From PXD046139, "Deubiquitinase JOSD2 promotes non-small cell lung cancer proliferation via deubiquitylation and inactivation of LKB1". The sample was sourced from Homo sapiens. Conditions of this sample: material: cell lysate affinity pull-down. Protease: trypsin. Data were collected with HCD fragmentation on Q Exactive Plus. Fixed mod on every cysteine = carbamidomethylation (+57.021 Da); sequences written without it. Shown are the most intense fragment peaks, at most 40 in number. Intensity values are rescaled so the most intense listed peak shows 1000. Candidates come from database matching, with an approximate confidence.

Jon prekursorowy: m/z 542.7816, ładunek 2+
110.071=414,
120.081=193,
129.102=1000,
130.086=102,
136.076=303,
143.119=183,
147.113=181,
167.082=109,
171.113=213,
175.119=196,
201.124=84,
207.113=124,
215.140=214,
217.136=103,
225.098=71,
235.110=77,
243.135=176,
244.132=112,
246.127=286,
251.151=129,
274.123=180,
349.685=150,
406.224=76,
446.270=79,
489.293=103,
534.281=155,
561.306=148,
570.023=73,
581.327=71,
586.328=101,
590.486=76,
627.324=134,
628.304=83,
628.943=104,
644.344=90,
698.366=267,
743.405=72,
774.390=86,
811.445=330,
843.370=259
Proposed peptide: CLLHDSIAR (0.99)
Monoisotopic mass: 1083.5495 Da
From protein: General transcription factor 3C polypeptide 4 (GTF3C4, Q9UKN8)
Position in protein: 788-796
Organism: Homo sapiens
Residues whose order the peaks leave open: C1-L2, S6-A8
Peaks accounted for: 175.12 (y1 +R), 446.27 (y4 +SIA), 561.31 (y5 +D), 698.37 (y6 +H), 349.69 (y6^2+), 811.45 (y7 +L), 406.22 (y7^2+), 274.12 (b2 +CL), 246.13 (a2), 110.07 (imm. H)